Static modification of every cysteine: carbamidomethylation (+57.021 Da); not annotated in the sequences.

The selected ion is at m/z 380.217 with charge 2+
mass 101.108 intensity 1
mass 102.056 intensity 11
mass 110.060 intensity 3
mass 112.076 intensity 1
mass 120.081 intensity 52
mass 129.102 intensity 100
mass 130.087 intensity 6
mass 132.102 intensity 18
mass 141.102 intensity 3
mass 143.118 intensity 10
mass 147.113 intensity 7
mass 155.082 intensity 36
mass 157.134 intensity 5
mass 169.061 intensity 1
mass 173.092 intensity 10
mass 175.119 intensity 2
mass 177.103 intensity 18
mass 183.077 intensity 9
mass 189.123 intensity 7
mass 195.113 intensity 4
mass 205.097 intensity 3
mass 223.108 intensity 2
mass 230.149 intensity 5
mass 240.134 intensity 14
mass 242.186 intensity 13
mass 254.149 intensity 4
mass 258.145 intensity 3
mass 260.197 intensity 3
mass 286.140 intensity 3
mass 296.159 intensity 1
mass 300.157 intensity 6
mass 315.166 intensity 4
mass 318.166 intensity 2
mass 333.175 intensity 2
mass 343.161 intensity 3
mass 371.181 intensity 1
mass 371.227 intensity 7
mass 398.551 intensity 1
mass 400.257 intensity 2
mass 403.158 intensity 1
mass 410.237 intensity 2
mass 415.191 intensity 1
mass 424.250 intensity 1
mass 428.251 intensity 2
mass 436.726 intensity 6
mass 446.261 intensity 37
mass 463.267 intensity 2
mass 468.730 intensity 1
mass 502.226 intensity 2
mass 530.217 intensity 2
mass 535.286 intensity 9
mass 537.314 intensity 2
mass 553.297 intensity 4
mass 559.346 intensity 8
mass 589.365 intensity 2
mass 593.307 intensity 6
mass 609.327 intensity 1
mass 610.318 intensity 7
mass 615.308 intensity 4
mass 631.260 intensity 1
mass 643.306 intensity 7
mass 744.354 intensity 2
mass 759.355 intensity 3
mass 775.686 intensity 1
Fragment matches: Imm-K = 101.108 | a1 = 102.056 | y1 = 132.102 | a2 = 173.092 | b2-H2O = 183.077 | y2 = 189.123 | b3-H2O = 296.159 | y3-H2O = 300.157 | int KEG = 315.166 | y3 = 318.166 | int LKE = 371.227 | y4-H2O = 428.251 | y4 = 446.261 | b5-H2O = 553.297 | y5 = 559.346 | b6-H2O = 610.318
Leading candidate: EALKEGI
Est. probability: 0.99
Modified residues: none
Formula: C33H58N8O12
Matched intensity: 27%
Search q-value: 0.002
Source protein: Lipoprotein (TPE_2711, S6A292)
Location: 211-217

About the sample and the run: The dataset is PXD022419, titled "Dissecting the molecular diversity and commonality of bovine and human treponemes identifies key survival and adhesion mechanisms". Recorded for this sample: organism: Treponema pedis; material: cell pellet. The sample was digested using trypsin. Tandem mass spectra were obtained on Q Exactive.